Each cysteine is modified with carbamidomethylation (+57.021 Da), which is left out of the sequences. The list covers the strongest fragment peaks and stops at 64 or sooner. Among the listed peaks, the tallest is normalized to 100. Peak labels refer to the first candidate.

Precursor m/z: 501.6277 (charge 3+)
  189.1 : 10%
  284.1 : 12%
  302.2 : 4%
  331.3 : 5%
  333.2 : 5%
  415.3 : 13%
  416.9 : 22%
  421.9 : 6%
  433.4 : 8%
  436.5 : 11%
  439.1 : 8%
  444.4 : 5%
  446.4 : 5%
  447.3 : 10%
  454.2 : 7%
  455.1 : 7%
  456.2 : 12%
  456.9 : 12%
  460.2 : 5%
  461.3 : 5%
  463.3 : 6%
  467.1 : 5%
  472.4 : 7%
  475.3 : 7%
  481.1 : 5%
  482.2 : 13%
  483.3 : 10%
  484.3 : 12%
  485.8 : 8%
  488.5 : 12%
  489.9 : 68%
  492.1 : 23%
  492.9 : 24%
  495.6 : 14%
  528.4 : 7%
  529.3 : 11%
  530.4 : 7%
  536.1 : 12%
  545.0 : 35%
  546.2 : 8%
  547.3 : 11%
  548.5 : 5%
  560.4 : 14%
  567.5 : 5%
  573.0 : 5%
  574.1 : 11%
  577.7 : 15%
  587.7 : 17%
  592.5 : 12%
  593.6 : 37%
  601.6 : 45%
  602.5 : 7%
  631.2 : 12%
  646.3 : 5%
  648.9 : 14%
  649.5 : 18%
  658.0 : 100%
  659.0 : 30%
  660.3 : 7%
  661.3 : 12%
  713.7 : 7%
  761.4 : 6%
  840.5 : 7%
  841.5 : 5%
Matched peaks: {"189.1": "b2", "284.1": "b3-H2O", "302.2": "b3", "333.2": "y3", "415.3": "b4", "421.9": "b8^2", "439.1": "y12^3", "447.3": "y4", "472.4": "b9^2", "488.5": "y9^2", "528.4": "b5", "545.0": "y10^2", "560.4": "y5", "601.6": "y11^2", "658.0": "y12^2", "661.3": "y6"}
First choice: STLLLKDATLNSVK
Match confidence: 99%
Mods: none
Calculated mass: 1501.8716 Da
Precursor mass error: -6.8 ppm
Matched intensity: 34%
Source protein: Uncharacterized protein (CHLRE_10g463370v5, A0A2K3DC16)
Location: 63-76
Protein's organism: Chlamydomonas reinhardtii
Precursor neutral mass: 1501.861 Da

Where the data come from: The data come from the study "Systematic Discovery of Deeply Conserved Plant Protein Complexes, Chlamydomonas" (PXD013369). The sample derives from Chlamydomonas reinhardtii. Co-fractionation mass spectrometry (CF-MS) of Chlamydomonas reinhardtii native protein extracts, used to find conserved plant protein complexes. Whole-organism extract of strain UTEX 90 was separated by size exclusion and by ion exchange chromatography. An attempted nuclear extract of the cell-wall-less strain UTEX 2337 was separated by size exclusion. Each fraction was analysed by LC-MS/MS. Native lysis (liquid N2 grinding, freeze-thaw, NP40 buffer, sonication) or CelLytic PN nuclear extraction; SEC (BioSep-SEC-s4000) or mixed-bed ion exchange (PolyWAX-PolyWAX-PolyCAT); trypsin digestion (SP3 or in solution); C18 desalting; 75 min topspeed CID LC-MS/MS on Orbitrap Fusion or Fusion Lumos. The sample: run type: fraction series; strain: UTEX 2337 (cell wall-less); material: whole cells; extract: nuclear extract (CelLytic PN kit); method: size exclusion fractionation (BioSep-SEC-s4000), Orbitrap Fusion; fraction: 34. Digestion protease: trypsin. Fragment tolerance: 0.5 m/z.